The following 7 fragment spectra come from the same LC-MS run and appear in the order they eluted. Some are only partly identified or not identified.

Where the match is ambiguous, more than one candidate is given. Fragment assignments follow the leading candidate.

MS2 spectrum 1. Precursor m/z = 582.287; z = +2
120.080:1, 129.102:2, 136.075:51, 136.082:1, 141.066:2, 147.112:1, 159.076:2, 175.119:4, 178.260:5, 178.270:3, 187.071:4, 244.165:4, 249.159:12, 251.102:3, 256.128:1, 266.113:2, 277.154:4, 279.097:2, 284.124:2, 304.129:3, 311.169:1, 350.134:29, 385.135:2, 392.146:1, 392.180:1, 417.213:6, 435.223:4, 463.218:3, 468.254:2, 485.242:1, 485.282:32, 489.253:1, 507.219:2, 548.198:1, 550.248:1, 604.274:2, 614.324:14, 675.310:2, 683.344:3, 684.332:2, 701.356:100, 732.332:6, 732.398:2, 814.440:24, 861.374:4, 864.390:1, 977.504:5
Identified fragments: y1 +R (175.119); y4 +PVN (485.282); y5 +E (614.324); y6 +S (701.356); y7 +I (814.440); y8 +Y (977.504); y8++ (489.253); b2 +AD (187.071); b3 +Y (350.134); b4 +I (463.218); b5 +S (550.248); y4-NH3 (468.254); y6-H2O (683.344); y6-NH3 (684.332); a2 (159.076); a4 (435.223); int(YI-CO) (249.159); int(DY-CO) (251.102); int(YI) (277.154); int(DY) (279.097); int(PVN) (311.169); int(DYI) (392.180); imm Y (136.075)
First choice: ADYISEPVNR (secure, 99%)
Cleavages seen: 6 of 9
Observed mass: 1162.559 Da

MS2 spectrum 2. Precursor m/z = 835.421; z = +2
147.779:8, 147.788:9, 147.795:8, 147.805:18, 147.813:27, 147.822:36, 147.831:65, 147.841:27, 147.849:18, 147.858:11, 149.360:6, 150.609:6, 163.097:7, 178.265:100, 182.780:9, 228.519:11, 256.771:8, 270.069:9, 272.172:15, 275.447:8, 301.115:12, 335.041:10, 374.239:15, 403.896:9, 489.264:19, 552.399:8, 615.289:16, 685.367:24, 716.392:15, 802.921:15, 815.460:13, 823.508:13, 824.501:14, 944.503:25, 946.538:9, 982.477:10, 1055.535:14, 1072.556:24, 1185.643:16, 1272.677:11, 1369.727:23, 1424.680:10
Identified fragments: y3 +NIK (374.239); y4 +N[Deamidated] (489.264); y6 +NL (716.392); y7 +V (815.460); y8 +E (944.503); y9 +Q (1072.556); y10 +L (1185.643); y11 +S (1272.677); y12 +P (1369.727); y12++ (685.367); b3 +AND (301.115); y9-NH3 (1055.535)
First choice: ANDPSLQEVNLN[Deamidated]NIK (probable, 95%)
Cleavages seen: 9 of 14
Observed mass: 1668.827 Da

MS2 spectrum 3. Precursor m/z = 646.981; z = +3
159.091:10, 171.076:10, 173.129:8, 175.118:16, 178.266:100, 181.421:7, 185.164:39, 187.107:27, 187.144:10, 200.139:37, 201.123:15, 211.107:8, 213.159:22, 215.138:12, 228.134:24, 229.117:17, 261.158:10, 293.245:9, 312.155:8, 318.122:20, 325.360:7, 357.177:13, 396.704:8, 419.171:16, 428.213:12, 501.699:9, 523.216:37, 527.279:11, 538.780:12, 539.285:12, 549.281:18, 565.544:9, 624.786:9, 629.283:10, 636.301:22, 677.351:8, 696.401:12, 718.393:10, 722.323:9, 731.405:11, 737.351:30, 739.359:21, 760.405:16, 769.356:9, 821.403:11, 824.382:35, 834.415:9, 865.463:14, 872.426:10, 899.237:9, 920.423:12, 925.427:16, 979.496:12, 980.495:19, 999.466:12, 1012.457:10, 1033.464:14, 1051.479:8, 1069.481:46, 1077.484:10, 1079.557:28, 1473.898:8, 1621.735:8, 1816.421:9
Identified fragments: -
First choice: unknown
Observed mass: 1937.921 Da

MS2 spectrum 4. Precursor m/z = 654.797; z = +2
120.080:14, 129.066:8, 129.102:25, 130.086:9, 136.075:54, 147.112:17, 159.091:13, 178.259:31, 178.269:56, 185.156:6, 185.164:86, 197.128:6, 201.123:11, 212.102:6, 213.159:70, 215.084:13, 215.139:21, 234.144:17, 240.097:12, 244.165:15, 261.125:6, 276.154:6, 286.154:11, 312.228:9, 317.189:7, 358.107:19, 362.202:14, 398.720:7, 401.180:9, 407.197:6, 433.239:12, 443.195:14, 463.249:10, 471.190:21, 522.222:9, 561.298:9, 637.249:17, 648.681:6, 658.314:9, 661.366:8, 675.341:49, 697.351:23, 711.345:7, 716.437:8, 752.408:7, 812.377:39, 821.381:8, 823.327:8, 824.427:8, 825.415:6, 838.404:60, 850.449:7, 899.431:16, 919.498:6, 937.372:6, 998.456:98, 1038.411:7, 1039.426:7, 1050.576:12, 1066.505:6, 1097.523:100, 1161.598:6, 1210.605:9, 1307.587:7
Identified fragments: y1 +K (147.112); y2 +S (234.144); y3 +Q (362.202); y4 +A (433.239); y5 +Q (561.298); y6 +N (675.341); y7 +Y (838.404); y9 +DL (1066.505); b3 +C[Pyro-carbamidomethyl]VD (358.107); b4 +L (471.190); y1-H2O (129.102); y1-NH3 (130.086); y6-NH3 (658.314); y7-NH3 (821.381); a2 (215.084); a4 (443.195); imm Y (136.075)
First choice: C[Pyro-carbamidomethyl]VDLYNQAQSK (favoured, 75%)
Observed mass: 1307.579 Da

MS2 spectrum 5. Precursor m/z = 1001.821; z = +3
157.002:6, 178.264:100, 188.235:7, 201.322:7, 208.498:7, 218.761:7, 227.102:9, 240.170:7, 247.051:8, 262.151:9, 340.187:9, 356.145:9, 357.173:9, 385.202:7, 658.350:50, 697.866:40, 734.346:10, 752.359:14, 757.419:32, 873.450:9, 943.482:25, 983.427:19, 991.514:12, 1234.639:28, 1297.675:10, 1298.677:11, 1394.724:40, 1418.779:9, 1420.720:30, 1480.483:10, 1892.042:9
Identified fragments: y2 +SR (262.151); y6 (658.350); y7 +V (757.419); y9 +AD (943.482); y13 (1297.675); y14 +P (1394.724); y14++ (697.866); b7 (752.359); b7-H2O (734.346); int(PE) (227.102); int(PEE) (356.145); y13 iso1 (1298.677)
First choice: EN[Deamidated]GHVTISGSPEELGTPGPSLADVPGLESR (probable, 90%)
Cleavages seen: 7 of 29
Observed mass: 3002.441 Da

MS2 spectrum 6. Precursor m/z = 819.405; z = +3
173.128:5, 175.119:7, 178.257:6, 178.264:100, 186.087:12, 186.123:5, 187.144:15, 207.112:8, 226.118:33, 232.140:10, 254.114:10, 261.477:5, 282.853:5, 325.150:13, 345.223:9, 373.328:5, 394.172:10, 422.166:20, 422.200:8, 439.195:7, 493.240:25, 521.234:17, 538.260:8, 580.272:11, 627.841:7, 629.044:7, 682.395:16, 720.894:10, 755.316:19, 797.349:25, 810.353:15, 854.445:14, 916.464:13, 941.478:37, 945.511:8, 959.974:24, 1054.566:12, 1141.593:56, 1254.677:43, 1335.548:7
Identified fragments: y1 +R (175.119); y2 +G (232.140); y3 +I (345.223); y6 +HSI (682.395); y8 +GD (854.445); y9 +S (941.478); y10 +L (1054.566); y11 +S (1141.593); y12 +I (1254.677); y12++ (627.841); y14++ +SV (720.894); y17++ +FED (916.464); y18++ +S (959.974); b3 +D[Dehydrated]GV (254.114); b4 +A (325.150); b5 +N (439.195); b6 +V (538.260); b5-NH3 (422.166); b6-NH3 (521.234); a3 (226.118); int(AN) (186.087)
First choice: D[Dehydrated]GVANVSFEDSVISLSGDHSIIGR (probable, 85%)
Cleavages seen: 15 of 23
Observed mass: 2455.193 Da

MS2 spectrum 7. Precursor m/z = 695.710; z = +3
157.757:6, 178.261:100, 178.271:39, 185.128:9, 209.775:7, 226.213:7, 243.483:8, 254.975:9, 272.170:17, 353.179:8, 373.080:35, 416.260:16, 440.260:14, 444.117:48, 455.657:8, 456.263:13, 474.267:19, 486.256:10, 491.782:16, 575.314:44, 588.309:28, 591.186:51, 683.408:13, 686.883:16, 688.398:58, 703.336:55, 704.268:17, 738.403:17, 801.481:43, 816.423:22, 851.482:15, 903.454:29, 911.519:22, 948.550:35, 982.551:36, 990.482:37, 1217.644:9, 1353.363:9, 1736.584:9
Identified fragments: y4 (416.260); y6 +GD (588.309); y7 +D (703.336); y8 +L (816.423); y9 +S (903.454); y10 +S (990.482); b2 +AI (185.128); b6 (683.408); b8 +VE (911.519); b8++ (456.263); b9 +A (982.551); b9++ (491.782)
First choice: AIEK[Carbamidomethyl]LAVEALSSLDGDLAGR (uncertain, 60%); AIE[Carbamidomethyl]KLAVEALSSLDGDLAGR (outside chance, 15%)
Observed mass: 2084.108 Da

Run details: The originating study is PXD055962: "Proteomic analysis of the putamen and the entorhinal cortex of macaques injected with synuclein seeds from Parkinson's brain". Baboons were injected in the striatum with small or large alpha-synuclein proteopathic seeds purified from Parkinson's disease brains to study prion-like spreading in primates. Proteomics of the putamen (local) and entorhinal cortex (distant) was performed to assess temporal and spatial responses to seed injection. The sample: organism: Papio (baboon). Digest: trypsin. Spectra were acquired by HCD fragmentation; the instrument was Orbitrap Fusion Lumos.